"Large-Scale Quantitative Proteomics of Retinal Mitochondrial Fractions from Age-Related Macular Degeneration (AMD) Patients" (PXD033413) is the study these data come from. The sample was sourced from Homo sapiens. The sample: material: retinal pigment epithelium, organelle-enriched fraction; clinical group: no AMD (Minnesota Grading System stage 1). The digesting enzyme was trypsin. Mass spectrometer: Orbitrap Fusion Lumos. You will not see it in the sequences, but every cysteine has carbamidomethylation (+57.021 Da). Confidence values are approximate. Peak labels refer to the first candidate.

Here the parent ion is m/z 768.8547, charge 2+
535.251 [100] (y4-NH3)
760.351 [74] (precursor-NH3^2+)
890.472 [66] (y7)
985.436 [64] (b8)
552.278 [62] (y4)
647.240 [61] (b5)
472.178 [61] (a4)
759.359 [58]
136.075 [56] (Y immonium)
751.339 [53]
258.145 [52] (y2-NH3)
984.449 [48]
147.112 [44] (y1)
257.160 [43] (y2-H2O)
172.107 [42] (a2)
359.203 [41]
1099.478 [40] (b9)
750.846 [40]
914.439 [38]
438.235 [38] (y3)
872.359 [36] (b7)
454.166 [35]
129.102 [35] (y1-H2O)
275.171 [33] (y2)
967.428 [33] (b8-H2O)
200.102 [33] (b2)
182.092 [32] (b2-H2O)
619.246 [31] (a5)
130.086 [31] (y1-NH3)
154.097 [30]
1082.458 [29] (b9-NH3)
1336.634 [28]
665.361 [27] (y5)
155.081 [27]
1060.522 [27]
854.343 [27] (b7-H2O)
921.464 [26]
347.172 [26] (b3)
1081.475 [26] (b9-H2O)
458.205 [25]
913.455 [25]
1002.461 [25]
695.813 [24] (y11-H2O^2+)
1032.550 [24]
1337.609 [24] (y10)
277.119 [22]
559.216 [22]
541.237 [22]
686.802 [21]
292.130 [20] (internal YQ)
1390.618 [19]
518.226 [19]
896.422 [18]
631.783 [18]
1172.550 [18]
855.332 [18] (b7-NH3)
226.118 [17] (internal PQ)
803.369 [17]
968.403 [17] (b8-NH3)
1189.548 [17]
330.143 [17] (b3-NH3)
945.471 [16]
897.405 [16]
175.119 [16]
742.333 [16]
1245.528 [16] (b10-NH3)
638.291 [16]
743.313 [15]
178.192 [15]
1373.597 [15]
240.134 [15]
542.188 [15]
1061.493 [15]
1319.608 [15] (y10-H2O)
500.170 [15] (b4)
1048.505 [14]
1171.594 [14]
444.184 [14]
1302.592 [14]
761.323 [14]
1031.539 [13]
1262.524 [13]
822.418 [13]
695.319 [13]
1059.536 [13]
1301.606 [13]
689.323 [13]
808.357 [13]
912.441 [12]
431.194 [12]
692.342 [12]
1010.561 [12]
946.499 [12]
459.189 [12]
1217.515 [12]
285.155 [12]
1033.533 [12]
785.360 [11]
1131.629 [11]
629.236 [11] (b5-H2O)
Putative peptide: QAFEFPQINYQK + an aluminium ion in place of three protons (+23.958 Da) (site open) (prob. 90%)
Protein's organism: Homo sapiens